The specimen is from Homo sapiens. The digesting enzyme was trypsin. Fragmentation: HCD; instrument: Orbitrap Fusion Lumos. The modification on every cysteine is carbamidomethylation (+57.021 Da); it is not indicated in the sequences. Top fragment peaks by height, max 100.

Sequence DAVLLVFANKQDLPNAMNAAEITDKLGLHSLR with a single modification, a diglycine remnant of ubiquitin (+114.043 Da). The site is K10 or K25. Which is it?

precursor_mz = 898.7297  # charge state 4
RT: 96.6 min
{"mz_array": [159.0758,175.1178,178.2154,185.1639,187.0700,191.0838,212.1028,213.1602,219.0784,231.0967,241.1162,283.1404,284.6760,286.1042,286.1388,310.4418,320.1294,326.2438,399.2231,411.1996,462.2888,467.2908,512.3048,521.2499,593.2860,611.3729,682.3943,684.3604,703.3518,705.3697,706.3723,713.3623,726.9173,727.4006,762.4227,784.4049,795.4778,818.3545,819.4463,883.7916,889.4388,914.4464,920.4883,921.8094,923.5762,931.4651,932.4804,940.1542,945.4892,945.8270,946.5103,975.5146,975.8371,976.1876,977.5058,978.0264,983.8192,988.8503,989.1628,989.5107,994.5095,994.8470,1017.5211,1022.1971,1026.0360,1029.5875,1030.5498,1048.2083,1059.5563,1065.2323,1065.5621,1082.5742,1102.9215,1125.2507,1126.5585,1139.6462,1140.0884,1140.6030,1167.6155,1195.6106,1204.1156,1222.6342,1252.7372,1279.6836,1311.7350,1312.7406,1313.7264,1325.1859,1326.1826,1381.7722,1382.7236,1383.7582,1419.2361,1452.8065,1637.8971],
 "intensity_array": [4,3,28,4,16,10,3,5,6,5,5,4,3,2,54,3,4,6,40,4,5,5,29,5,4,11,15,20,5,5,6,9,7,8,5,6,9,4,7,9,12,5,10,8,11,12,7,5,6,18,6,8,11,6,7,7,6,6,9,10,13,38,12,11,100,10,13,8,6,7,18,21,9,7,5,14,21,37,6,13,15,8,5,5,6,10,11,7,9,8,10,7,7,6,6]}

K10, not K25, is consistent with y19^3 at 684.3604, y20^2 at 1082.5742 and y21^2 at 1140.0884. So it is K10: DAVLLVFANK[+114.0429]QDLPNAMNAAEITDKLGLHSLR.

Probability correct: 99%
Peak annotations: [(1026.04, "y19^2"), (286.14, "b3"), (399.22, "b4"), (994.85, "y26^3 isotope"), (512.30, "b5"), (1082.57, "y20^2"), (1140.09, "y21^2"), (684.36, "y19^3"), (1065.56, "y28^3 isotope"), (945.83, "y25^3 isotope"), (187.07, "b2"), (682.39, "y6"), (1204.12, "y22^2"), (1139.65, "y10"), (1195.61, "y22-NH3^2"), (994.51, "y26^3"), (1017.52, "y19-NH3^2"), (923.58, "y8"), (1313.73, "b11"), (611.37, "b6"), (920.49, "y17^2"), (883.79, "y23^3"), (795.48, "y7"), (1102.92, "y29^3"), (1381.77, "y12"), (921.81, "y24^3"), (1325.19, "y23^2"), (1065.23, "y28^3"), (819.45, "y15^2"), (977.51, "y18^2"), (726.92, "y13^2"), (1637.90, "y15"), (1452.81, "y13"), (326.24, "int VLL"), (945.49, "y25^3"), (462.29, "y8^2"), (1252.74, "y11"), (213.16, "int VL"), (762.42, "y14^2"), (159.08, "a2"), (283.14, "int PNA"), (185.16, "int VL-CO"), (175.12, "y1"), (212.10, "int PN")]